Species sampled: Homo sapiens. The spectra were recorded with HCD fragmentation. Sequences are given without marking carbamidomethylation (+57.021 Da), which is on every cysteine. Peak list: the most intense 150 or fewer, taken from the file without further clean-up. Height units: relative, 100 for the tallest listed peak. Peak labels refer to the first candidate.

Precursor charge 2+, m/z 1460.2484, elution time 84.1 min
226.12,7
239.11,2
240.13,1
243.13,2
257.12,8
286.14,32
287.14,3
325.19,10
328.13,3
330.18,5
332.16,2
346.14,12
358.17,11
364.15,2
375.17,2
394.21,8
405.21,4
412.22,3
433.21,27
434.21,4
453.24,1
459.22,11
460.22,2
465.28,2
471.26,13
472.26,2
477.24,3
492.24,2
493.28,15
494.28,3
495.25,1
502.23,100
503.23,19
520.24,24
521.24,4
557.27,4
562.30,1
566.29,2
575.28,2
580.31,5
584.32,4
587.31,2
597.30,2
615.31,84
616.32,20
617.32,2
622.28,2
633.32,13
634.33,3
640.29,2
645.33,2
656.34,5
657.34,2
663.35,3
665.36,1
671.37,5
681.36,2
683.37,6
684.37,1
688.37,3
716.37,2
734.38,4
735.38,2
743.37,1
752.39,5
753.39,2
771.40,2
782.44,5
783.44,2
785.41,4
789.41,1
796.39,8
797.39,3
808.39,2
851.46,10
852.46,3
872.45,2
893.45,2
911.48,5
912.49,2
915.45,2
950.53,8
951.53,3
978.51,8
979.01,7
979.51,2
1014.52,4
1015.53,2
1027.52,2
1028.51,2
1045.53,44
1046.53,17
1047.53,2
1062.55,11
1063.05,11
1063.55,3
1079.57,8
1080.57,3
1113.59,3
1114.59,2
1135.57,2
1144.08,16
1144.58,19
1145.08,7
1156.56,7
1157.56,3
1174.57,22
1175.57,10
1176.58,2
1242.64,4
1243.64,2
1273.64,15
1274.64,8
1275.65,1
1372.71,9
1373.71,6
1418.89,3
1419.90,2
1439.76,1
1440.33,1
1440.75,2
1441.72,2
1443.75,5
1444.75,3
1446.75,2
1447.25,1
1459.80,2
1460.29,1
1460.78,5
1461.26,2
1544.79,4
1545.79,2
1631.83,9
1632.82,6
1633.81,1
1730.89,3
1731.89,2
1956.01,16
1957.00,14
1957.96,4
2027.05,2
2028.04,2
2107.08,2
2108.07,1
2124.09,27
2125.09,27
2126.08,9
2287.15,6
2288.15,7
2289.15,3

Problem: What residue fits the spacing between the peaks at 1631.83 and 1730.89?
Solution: The two peaks differ by 99.06; this matches valine (V), residue mass 99.07.

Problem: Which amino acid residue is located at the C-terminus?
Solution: It is histidine (H).

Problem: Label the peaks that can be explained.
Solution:
PQ internal 226.12
y2-H2O 239.11
y2 257.12
b2 286.14
b2 isotope 287.14
PQV internal 325.19
YPA internal 332.16
EFS-H2O internal 346.14
y3 358.17
EFS internal 364.15
PYN internal 375.17
PAPQ internal 394.21
a3 405.21
PQVS internal 412.22
b3 433.21
b3 isotope 434.21
y4-H2O 453.24
y4 471.26
y4 isotope 472.26
EFSI internal 477.24
a4 492.24
PAPQV internal 493.28
PAPQV internal isotope 494.28
b4-H2O 502.23
b4-H2O isotope 503.23
b4 520.24
b4 isotope 521.24
PYNSI internal 575.28
PAPQVS internal 580.31
b5-H2O 615.31
b5-H2O isotope 616.32
b5-H2O 2nd isotope 617.32
b5 633.32
b5 isotope 634.33
y6 671.37
PYNSIL internal 688.37
y7 785.41
b6 796.39
b6 isotope 797.39
y18++ 978.51
y18++ isotope 979.01
y18++ 2nd isotope 979.51
y9-H2O 1027.52
y9-H2O isotope 1028.51
y9 1045.53
y9 isotope 1046.53
y9 2nd isotope 1047.53
y20++ 1062.55
y20++ isotope 1063.05
y20++ 2nd isotope 1063.55
y21-NH3++ 1135.57
y21++ 1144.08
y21++ isotope 1144.58
y21++ 2nd isotope 1145.08
y10-H2O 1156.56
y10-H2O isotope 1157.56
y10 1174.57
y10 isotope 1175.57
y10 2nd isotope 1176.58
y11 1273.64
y11 isotope 1274.64
y11 2nd isotope 1275.65
y12 1372.71
y12 isotope 1373.71
y13 1443.75
y13 isotope 1444.75
y14 1544.79
y14 isotope 1545.79
y15 1631.83
y15 isotope 1632.82
y16 1730.89
y16 isotope 1731.89
y18 1956.01
y19 2027.05
y20-NH3 2107.08
y20-NH3 isotope 2108.07
y20 2124.09
y20 isotope 2125.09
y20 2nd isotope 2126.08
y21 2287.15
y21 isotope 2288.15
y21 2nd isotope 2289.15

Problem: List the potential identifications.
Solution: [Carbamyl]-LEFSIYPAPQVSTAVVEPYNSILTTH, probability 99%

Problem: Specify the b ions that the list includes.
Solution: b2, b3, b4, b5 and b6.

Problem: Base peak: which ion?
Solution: The ion b4-H2O accounts for m/z 502.23: the first 4 residues (LEFS), charge 1+ after loss of water.